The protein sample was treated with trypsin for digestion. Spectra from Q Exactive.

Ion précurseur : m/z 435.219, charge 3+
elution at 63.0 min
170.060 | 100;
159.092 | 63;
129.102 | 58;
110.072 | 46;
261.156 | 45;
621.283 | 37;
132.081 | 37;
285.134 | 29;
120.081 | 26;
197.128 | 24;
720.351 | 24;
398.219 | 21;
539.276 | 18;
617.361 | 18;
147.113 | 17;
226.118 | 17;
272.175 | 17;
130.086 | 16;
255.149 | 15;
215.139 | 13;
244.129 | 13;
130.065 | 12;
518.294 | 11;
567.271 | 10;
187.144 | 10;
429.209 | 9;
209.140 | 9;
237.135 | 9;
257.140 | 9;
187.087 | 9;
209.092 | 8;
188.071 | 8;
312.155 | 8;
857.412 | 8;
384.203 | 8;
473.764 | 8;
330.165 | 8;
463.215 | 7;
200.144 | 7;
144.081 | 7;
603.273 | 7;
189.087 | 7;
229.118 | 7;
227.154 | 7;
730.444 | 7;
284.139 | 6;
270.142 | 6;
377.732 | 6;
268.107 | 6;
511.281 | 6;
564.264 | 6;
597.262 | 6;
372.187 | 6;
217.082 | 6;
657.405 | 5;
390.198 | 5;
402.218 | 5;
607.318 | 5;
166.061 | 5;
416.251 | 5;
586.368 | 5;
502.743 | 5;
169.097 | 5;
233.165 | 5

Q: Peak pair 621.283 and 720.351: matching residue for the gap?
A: The two peaks differ by 99.068; this matches valine (V), residue mass 99.068.

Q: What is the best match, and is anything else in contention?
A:
1. WIFHVGTSDNK [0.99]

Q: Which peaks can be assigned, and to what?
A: 147.113 y1; 261.156 y2; 463.215 y4; 564.264 y5; 621.283 y6; 720.351 y7; 857.412 y8; 429.209 y8^2; 502.743 y9^2; 129.102 y1-H2O; 130.086 y1-NH3; 244.129 y2-NH3; 603.273 y6-H2O; 272.175 a2; 384.203 internal FHV; 398.219 internal IFH; 110.072 imm. H; 120.081 imm. F; 159.092 imm. W
Probably co-isolated: ELLDTIVKENK, charge 3, m/z 434.58; its peaks: 390.198 y3; 518.294 y4; 617.361 y5; 730.444 y6